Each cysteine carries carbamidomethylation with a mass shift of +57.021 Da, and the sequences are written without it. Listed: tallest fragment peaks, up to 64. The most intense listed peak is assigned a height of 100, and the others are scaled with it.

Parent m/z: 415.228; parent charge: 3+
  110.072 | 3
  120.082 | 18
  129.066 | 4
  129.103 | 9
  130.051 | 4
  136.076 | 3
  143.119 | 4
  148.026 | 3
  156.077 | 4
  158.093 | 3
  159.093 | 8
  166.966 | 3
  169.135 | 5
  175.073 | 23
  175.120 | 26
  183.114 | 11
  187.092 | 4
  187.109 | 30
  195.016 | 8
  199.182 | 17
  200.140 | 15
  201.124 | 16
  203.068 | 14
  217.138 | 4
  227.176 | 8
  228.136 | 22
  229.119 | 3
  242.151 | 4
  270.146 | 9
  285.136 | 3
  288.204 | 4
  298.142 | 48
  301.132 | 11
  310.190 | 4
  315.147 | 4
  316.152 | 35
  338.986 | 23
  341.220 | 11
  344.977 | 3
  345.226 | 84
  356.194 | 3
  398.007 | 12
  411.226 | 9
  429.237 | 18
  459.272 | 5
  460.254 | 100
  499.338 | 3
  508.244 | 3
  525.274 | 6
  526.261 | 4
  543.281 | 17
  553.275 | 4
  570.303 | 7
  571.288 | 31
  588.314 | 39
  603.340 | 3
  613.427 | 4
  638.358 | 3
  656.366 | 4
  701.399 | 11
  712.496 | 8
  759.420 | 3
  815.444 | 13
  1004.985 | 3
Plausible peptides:
1) DSLINLQN[+0.9840]GIR (secure, 98%)
Formula: C52H90N16O19
Bond coverage: 9 of 10
From protein: Protein Aster-B (GRAMD1B, Q3KR37)
Organism: Homo sapiens
Order not shown by the fragments: D1-S2
Labelled peaks:
  158.09 y1-NH3+
  175.07 a2+
  175.12 y1+
  183.11 internal SL-H2O
  199.18 internal LI-CO
  200.14 internal IN-CO
  201.12 internal SL
  203.07 b2+
  227.18 internal LI
  228.14 internal IN
  242.15 internal LQ
  288.20 y2+
  298.14 b3-H2O+
  316.15 b3+
  341.22 internal LIN
  345.23 y3+
  356.19 internal NLQ
  411.23 b4-H2O+
  429.24 b4+
  460.25 y4+
  525.27 b5-H2O+
  543.28 b5+
  571.29 y5-NH3+
  588.31 y5+
  638.36 b6-H2O+
  656.37 b6+
  701.40 y6+
  815.44 y7+

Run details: Taxon: Homo sapiens. Proteolysis was carried out with trypsin. Precursor fragmentation: HCD.